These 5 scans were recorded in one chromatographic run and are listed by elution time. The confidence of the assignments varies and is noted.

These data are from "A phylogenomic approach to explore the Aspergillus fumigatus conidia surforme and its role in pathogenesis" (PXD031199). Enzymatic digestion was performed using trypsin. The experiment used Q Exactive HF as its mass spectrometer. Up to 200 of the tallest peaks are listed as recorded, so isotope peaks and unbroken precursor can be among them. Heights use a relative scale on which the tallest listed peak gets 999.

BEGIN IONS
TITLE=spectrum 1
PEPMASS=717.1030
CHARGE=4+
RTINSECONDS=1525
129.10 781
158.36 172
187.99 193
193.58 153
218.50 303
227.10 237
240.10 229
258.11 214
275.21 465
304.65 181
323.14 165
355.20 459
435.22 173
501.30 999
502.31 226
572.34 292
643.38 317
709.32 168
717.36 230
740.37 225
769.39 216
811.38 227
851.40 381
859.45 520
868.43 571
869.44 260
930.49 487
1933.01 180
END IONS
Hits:
#1 QGSRPAEAAPKQEQEAEQASEAAPEKK (fairly high, 90%)
Chemical formula: C118H193N37O46; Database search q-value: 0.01
Labelled peaks:
- y1-H2O, 129.10
- internal PE, 227.10
- y2, 275.21
- internal PEK, 355.20
- y4, 501.30
- y4 isotope, 502.31
- y5, 572.34
- y6, 643.38
- b7-NH3, 709.32
- b9-NH3, 851.40
- y8, 859.45
- b9, 868.43
- b9 isotope, 869.44
- y9, 930.49

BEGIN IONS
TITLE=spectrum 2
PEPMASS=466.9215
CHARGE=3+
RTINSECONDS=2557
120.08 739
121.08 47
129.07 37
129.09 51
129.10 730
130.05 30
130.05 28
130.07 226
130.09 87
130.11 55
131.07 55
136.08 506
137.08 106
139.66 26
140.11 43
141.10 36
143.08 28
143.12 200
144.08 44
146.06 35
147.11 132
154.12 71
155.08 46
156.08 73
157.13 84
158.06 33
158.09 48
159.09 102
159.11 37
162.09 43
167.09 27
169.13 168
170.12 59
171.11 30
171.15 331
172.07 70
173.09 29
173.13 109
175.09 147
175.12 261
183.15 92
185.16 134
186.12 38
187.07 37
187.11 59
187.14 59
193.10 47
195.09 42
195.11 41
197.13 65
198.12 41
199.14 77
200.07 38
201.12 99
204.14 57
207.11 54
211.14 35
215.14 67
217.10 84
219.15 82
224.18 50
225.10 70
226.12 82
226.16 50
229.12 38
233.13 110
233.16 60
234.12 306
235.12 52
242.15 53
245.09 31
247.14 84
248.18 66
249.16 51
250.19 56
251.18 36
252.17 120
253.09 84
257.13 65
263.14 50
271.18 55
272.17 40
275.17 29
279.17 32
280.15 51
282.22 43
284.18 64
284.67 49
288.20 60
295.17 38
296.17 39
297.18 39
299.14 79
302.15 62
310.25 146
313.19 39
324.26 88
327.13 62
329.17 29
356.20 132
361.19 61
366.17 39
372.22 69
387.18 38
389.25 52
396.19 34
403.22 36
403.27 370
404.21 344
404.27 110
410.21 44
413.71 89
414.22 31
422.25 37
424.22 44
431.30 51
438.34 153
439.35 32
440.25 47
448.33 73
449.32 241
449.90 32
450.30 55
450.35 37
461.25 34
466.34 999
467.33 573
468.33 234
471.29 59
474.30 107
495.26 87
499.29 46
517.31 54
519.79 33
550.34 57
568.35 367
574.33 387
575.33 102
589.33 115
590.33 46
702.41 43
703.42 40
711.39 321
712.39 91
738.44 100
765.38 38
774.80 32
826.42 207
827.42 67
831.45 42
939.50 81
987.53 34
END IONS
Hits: no peptide assigned

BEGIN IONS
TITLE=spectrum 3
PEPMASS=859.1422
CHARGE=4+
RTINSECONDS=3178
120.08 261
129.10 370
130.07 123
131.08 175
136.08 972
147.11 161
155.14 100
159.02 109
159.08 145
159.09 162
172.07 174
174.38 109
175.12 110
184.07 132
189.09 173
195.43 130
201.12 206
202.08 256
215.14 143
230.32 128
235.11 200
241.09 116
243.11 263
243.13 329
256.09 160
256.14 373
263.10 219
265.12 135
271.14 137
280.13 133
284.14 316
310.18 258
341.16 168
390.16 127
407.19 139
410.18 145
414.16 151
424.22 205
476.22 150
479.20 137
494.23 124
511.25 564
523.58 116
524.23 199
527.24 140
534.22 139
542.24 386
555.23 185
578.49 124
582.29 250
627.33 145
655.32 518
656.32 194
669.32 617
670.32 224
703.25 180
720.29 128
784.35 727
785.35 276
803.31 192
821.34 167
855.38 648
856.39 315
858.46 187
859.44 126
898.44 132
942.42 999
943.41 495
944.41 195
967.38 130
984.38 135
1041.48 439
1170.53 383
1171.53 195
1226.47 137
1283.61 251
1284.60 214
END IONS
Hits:
#1 TSNSGSGETYAGNVGNPWGSNIIEVSADSASNYK (high, 99%)
Chemical formula: C144H217N41O57; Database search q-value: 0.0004
Labelled peaks:
- y1-H2O, 129.10
- internal SA-CO, 131.08
- Imm-Y, 136.08
- y1, 147.11
- internal SA, 159.08
- Imm-W, 159.09
- internal GN, 172.07
- internal SN-H2O, 184.07
- b2, 189.09
- internal SN, 202.08
- internal IE-CO, 215.14
- internal YA, 235.11
- internal AGN, 243.11
- internal IE, 243.13
- internal PW-CO, 256.14
- internal TY, 265.12
- internal GNV, 271.14
- internal PW, 284.14
- y2, 310.18
- b4, 390.16
- y3-NH3, 407.19
- y3, 424.22
- y4-NH3, 494.23
- y4, 511.25
- b6, 534.22
- internal PWGSN, 542.24
- y5, 582.29
- internal PWGSNI, 655.32
- internal PWGSNI isotope, 656.32
- y6, 669.32
- y6 isotope, 670.32
- b8-NH3, 703.25
- b8, 720.29
- y7, 784.35
- y7 isotope, 785.35
- b9-H2O, 803.31
- b9, 821.34
- y8, 855.38
- y8 isotope, 856.39
- y9, 942.42
- b10-NH3, 967.38
- b10, 984.38
- y10, 1041.48
- y11, 1170.53
- y11 isotope, 1171.53
- y12, 1283.61

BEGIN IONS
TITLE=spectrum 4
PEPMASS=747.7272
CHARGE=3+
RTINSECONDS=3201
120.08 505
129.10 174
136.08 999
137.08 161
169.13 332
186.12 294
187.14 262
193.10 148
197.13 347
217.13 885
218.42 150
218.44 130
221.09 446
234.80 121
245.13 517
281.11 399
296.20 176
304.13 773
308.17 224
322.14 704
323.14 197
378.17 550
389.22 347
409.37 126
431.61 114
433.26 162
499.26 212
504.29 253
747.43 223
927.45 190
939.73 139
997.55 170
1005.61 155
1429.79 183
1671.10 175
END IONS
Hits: unassigned

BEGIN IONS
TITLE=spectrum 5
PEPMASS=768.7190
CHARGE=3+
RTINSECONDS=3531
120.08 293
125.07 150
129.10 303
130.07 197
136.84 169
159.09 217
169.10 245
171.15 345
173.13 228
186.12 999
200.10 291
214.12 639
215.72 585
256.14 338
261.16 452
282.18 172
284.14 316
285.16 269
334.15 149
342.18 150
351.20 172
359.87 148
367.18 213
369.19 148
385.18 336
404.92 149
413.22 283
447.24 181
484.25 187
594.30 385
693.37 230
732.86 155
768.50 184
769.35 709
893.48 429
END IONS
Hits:
#1 NVAQISGQNSEPWTVVFWNK (fairly high, 90%)
Chemical formula: C105H154N28O31; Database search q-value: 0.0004
Labelled peaks:
- Imm-F, 120.08
- y1-H2O, 129.10
- Imm-W, 159.09
- a2, 186.12
- internal AQ, 200.10
- b2, 214.12
- internal PW-CO, 256.14
- y2, 261.16
- internal PW, 284.14
- b3, 285.16
- b4, 413.22
- y3, 447.24
- y4, 594.30
- y5, 693.37
- y7, 893.48